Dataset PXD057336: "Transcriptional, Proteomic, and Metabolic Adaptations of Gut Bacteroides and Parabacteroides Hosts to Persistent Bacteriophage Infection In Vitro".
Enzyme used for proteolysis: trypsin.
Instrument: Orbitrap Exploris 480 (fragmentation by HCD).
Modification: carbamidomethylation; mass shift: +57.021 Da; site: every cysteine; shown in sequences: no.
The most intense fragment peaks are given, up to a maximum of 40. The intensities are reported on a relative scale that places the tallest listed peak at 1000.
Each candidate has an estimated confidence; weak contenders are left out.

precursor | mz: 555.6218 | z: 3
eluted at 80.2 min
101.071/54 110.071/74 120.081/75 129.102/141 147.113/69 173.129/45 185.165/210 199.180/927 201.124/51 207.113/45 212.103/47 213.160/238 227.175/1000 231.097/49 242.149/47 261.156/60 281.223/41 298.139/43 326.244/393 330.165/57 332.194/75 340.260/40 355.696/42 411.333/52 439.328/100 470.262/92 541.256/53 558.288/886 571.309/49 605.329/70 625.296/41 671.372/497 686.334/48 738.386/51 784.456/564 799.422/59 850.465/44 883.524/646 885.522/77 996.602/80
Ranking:
- SFKDFLQLDTPPEK (0.90)
Molecular formula: C77H117N17O24
Mass error: -1.3 ppm
Matched intensity: 10%
Protein's organism: Bacteroides intestinalis
Neutral mass: 1663.844 Da
Order not fixed by the main ion series: S1-F5, P11-E13
Annotation:
101.071  imm(Q)
120.081  imm(F)
129.102  y1-H2O
147.113  y1
207.113  a2
470.262  y4
571.309  y5
625.296  b5
686.334  y6
738.386  b6
799.422  y7
Probably mixed in: LLVILPEANK (2+, m/z 555.35): b2 227.175, y2 261.156, b3 326.244, y3 332.194, b4 439.328, y5 558.288, y6 671.372, y7 784.456, y8 883.524